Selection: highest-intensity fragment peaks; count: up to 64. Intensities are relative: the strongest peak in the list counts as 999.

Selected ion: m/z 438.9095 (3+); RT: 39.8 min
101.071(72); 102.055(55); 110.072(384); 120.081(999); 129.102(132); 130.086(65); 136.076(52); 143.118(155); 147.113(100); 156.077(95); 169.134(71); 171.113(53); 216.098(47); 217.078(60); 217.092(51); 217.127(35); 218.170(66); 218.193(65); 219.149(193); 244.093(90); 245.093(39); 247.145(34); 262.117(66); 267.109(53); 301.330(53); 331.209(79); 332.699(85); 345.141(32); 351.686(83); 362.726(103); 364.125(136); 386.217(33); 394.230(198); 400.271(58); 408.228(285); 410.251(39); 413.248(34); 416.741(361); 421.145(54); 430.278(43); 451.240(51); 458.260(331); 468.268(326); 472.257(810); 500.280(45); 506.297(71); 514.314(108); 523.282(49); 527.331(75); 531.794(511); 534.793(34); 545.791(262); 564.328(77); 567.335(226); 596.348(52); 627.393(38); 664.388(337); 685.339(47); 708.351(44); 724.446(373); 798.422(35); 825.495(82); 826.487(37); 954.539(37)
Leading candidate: VFNETPINPRK, 99%
Formula: C59H95N17O17
Theoretical neutral mass: 1313.7092 Da
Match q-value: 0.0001
Protein match: Coatomer subunit gamma-1 (Copg1, Q9QZE5)
Position in protein: 33-43
Order not shown by the fragments: V1-F2, P9-R10
Peak assignments: {"imm F": 120.08, "y6": 724.45, "a2": 219.15, "y1-H2O": 129.10, "y4": 514.31, "y6 2+": 362.73, "y1": 147.11, "y7": 825.50, "y1-NH3": 130.09, "y3": 400.27, "imm E": 102.06, "y5": 627.39, "y8": 954.54, "b2": 247.15, "y7 2+": 413.25, "y9 2+": 534.79, "internal-NET": 345.14}

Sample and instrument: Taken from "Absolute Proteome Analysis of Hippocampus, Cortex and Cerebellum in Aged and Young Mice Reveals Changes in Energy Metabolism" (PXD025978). Source organism: Mus musculus. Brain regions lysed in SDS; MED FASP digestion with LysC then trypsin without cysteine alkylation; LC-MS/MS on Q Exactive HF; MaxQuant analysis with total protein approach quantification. Digestion enzyme: trypsin. Setup: Q Exactive HF, HCD.